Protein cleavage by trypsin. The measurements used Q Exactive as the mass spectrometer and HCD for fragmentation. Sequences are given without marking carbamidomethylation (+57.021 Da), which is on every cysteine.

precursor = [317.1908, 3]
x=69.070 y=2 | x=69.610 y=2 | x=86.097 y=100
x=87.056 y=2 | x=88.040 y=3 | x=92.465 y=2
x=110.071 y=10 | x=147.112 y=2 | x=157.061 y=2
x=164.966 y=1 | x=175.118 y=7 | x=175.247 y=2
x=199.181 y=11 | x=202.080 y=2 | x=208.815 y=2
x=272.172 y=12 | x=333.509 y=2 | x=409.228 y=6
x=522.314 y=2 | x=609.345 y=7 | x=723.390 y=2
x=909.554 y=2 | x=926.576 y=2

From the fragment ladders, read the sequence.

The precursor has m/z 317.1908 and charge 3+, which gives a neutral mass of 948.551 Da.

y ladder as read from the C-terminus, with water plus a proton (19.018) as the base:
y1 175.118: +156.100 = R
y2 272.172: +97.054 = P
y3 409.228: +137.056 = H
y4 522.314: +113.086 = L/I
y5 609.345: +87.031 = S
y6 723.390: +114.045 = N
Gap from the last y ion to MH+: 226.17 = a gap consistent with L/I + L/I

Combined: [226.17]NSLHPR. These steps give only the mass of each gap. L is written for L/I.

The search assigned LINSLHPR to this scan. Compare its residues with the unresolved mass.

226.17 = LI (calculated 226.168)
Total: 948.550 Da calculated, 948.551 Da from the precursor.

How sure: 99%
Peak assignments:
86.097,immonium L/I
272.172,y2
199.181,a2
110.071,immonium H
609.345,y5
175.118,y1
409.228,y3
723.390,y6
202.080,int NS
87.056,immonium N
522.314,y4